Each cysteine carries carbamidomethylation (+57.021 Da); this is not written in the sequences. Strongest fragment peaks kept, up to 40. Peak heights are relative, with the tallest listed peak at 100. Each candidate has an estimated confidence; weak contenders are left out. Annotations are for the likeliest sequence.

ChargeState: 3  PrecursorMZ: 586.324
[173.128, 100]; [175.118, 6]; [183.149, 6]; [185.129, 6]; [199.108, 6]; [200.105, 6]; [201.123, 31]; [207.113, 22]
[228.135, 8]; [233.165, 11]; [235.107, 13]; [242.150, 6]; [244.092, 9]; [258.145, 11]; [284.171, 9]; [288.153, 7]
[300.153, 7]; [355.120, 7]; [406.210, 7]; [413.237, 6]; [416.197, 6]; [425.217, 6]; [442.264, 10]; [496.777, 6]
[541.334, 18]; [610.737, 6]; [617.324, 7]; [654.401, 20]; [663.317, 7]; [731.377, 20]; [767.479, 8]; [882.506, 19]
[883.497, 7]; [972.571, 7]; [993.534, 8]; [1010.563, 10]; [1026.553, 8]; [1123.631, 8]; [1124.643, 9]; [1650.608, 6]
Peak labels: 173.13 a2 | 201.12 b2 | 207.11 int SF-CO | 654.40 y6 | 882.51 y8 | 235.11 int SF | 258.15 int LGS | 1010.56 y9 | 1124.64 y10 13C | 284.17 y2 | 244.09 int QD | 993.53 y9-NH3 | 1123.63 y10 | 767.48 y7 | 288.15 b3 | 185.13 int AL | 242.15 int LQ | 496.78 y9-H2O++ | 200.11 int AGA
Best candidate: SLSFAGALQDLGSLLHK
Assignment confidence: high
Modified residues: none | Bond coverage: 8 of 16 | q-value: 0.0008 | Protein match: DNA polymerase III subunit gamma/tau (dnaX, Q1LLG8) | Species: Cupriavidus metallidurans | Neutral mass: 1755.950 Da | Order taken from the database: S1-L2, F4-A7, G12-L15, H16-K17

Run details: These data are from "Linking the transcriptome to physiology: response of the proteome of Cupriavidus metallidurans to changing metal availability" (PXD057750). Sample from Cupriavidus metallidurans CH34. Conditions of this sample: medium: Tris-buffered mineral salt medium with sodium gluconate. Proteins were proteolysed with trypsin. Mass spectrometer Orbitrap Exploris 480, fragmentation HCD.